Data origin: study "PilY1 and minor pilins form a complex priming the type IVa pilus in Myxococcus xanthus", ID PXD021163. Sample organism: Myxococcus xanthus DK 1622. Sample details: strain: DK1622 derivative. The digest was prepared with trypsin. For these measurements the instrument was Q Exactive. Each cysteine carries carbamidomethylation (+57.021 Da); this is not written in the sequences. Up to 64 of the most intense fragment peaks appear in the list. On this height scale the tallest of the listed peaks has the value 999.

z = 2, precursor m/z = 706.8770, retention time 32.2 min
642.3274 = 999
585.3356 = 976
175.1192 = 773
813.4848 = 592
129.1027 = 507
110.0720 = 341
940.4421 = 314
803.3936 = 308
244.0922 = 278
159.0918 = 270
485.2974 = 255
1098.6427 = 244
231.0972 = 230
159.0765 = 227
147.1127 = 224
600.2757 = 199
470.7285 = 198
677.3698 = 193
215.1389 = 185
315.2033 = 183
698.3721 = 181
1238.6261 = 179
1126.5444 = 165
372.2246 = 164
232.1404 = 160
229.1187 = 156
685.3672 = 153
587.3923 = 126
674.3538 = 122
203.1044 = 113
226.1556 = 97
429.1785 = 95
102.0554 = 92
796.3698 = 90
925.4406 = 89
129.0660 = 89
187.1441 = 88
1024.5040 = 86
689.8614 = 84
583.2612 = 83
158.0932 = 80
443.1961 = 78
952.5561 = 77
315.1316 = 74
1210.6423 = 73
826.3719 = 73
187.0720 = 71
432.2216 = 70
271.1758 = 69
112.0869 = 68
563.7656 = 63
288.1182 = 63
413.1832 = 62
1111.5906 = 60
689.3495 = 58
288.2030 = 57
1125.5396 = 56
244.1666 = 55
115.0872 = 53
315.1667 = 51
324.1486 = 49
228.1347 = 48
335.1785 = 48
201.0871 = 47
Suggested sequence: GADAERPEVVTLR
Estimated confidence: near certain, 99%
Mods: none
Calculated mass: 1411.7419 Da
Precursor error: -1.8 ppm
Intensity explained: 48%
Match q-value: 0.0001
Protein match: Conserved domain protein (MXAN_5036, Q1D2D2)
Observed mass: 1411.739 Da
Interpreted peaks: 102.0554: imm E | 112.0869: imm R-NH3 | 129.0660: b2 | 158.0932: y1-NH3 | 159.0765: int(AD-CO) | 175.1192: y1 | 187.0720: int(AD) | 187.1441: int(TL-CO) | 201.0871: int(AE) | 215.1389: int(TL) | 229.1187: int(EV) | 244.0922: b3 | 271.1758: y2-NH3 | 288.2030: y2 | 315.1316: b4 | 372.2246: y3-NH3 | 485.2974: y8++ | 585.3356: y10++ | 587.3923: y5 | 600.2757: b6 | 698.3721: prec-NH3++ | 813.4848: y7 | 826.3719: b8 | 925.4406: b9 | 952.5561: y8-NH3 | 1024.5040: b10 | 1210.6423: a12 | 1238.6261: b12